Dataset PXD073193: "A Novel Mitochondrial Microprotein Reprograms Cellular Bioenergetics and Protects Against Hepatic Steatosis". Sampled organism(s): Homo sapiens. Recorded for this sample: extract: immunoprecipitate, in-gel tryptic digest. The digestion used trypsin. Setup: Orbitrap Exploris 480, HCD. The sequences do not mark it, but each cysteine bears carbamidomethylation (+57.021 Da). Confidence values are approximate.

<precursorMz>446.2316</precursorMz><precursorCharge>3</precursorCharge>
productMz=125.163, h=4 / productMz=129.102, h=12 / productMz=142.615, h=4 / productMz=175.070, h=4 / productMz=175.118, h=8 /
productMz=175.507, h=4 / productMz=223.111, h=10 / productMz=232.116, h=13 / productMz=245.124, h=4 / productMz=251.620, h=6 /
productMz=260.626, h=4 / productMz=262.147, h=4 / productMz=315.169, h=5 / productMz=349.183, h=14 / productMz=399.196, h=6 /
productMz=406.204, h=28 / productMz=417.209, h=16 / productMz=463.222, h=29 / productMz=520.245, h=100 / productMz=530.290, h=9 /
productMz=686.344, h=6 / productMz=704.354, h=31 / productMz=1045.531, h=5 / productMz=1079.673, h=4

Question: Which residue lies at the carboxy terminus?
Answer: Arginine, written R.

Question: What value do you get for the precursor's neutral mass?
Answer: In daltons, 1335.673, from (m/z − 1.00728) × 3.

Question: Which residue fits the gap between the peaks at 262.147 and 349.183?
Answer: The spacing comes out at 87.036. That corresponds to serine (S), residue mass 87.032.

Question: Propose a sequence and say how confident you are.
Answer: SSIKGSSGLGGGSSR
Estimated confidence: almost certain, 99%

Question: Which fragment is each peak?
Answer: 520.245 is y6, 704.354 is b8, 463.222 is y5, 406.204 is y4, 349.183 is y3, 232.116 is y5^2, 223.111 is y5-H2O^2, 175.118 is y1, 251.620 is y6-H2O^2, 686.344 is b8-H2O, 315.169 is b7-H2O^2, 260.626 is y6^2, 175.070 is b2, 262.147 is y2, 245.124 is y2-NH3

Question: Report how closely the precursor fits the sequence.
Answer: m/z (calc) = 446.2320; error = -1.0 ppm.